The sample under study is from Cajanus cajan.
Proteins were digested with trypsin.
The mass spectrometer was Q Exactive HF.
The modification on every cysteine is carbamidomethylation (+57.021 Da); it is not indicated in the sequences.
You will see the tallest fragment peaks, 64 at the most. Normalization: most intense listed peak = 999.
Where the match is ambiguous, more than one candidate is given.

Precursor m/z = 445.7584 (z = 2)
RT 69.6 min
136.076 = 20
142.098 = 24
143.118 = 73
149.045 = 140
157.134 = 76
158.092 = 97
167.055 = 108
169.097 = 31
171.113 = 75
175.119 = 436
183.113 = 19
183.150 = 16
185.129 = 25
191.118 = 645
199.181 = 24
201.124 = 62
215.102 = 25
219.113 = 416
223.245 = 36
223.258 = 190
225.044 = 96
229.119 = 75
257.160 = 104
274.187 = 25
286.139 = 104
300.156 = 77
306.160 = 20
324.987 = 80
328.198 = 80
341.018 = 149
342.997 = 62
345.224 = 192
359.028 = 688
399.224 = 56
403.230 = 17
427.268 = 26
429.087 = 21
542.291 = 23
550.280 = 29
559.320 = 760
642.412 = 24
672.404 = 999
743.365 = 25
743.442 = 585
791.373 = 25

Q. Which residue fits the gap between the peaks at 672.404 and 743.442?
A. gap=71.038; residue=alanine (A); residue mass=71.037

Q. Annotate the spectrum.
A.
- y1+ +R, 175.119
- y2+ +V, 274.187
- y3+ +A, 345.224
- y5+ +DV, 559.320
- y6+ +L, 672.404
- y7+ +A, 743.442
- b2+ +FA, 219.113
- y1-NH3+, 158.092
- y2-NH3+, 257.160
- y3-NH3+, 328.198
- y4-NH3+, 427.268
- y5-NH3+, 542.291
- a2+, 191.118
- internal VA-CO, 143.118
- internal AL-CO, 157.134
- internal VA, 171.113
- internal AL, 185.129
- internal LD-CO, 201.124
- internal DV, 215.102
- internal LD, 229.119
- internal DVA, 286.139
- internal ALD, 300.156
- internal ALDV, 399.224

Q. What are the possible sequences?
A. FALDVAVR
How sure: 99%
Next best: none found

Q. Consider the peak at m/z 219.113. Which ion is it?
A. m/z 219.113 corresponds to b2+, i.e. the first 2 residues (FA), charge 1+.

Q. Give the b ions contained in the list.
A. b2.

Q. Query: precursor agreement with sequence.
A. The error is +0.1 ppm, given a calculated m/z of 445.7584.